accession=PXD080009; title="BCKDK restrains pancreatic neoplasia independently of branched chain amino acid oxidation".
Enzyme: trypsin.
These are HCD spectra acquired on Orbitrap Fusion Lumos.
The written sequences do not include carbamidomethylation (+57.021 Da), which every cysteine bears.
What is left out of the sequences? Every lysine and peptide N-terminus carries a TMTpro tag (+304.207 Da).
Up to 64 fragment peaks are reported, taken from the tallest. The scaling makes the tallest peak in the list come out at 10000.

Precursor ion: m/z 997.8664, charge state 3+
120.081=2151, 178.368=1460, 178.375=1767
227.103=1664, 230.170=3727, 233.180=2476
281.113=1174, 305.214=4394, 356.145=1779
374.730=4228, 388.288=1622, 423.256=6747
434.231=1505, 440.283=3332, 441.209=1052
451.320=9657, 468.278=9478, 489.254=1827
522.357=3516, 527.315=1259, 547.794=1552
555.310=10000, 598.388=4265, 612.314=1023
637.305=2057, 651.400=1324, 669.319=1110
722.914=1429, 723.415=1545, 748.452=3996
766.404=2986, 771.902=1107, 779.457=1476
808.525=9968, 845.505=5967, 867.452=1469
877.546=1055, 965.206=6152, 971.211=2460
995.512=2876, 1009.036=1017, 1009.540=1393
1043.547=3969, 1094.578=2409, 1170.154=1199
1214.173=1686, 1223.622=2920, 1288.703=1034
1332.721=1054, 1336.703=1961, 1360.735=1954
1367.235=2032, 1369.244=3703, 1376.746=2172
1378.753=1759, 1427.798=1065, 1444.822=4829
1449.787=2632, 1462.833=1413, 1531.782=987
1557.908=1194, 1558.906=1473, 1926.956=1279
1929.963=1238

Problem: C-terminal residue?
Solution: Lysine, i.e. K.

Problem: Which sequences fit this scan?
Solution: {"YSPNTQVEILPQGRES[Phospho]PIFK": "99%"}

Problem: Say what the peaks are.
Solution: 451.320 [y1], 598.388 [y2], 808.525 [y4], 771.902 [y10++], 468.278 [b1], 555.310 [b2], 766.404 [b4], 867.452 [b5], 995.512 [b6], 1094.578 [b7], 1223.622 [b8], 1336.703 [b9], 1449.787 [b10], 1009.036 [b15++], 877.546 [y5-H3PO4], 1444.822 [y10-H3PO4], 722.914 [y10-H3PO4++], 1557.908 [y11-H3PO4], 779.457 [y11-H3PO4++], 1170.154 [y18-H3PO4++], 1043.547 [b16-H3PO4++], 440.283 [a1], 527.315 [a2], 965.206 [prec-H3PO4+++], 441.209 [internal-PNTQ], 669.319 [internal-PNTQVE], 120.081 [immonium F], 305.214 [cleaved tag], 723.415 [y10-H3PO4++ isotope], 1009.540 [b15++ isotope], 1558.906 [y11-H3PO4 isotope]